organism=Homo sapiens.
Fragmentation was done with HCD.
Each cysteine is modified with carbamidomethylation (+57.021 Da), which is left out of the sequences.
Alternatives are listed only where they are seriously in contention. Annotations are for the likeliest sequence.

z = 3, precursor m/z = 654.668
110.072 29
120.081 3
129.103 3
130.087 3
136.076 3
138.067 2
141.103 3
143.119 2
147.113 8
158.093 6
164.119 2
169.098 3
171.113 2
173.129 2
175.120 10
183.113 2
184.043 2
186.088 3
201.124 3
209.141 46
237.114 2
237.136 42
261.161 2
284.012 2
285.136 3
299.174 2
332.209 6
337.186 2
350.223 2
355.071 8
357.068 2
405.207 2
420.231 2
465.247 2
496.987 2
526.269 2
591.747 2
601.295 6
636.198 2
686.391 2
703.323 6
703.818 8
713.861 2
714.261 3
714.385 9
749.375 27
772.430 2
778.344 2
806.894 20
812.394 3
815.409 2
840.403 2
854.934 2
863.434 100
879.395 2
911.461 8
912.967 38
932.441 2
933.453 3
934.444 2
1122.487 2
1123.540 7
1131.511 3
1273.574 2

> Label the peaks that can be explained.
110.07 is imm H, 120.08 is imm F, 158.09 is y1-NH3, 173.13 is internal-VT-CO, 175.12 is y1, 183.11 is internal-VT-H2O, 201.12 is internal-VT, 209.14 is a2, 237.14 is b2, 332.21 is b3-H2O, 350.22 is b3, 420.23 is b7++, 465.25 is b4, 526.27 is b9++, 713.86 is y12++, 749.38 is y13++, 806.89 is y14++, 812.39 is y7, 863.43 is y15++, 911.46 is y8, 912.97 is y16++, 1123.54 is y10

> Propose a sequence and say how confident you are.
HVIDAFRPDVTSSSFQR (0.99)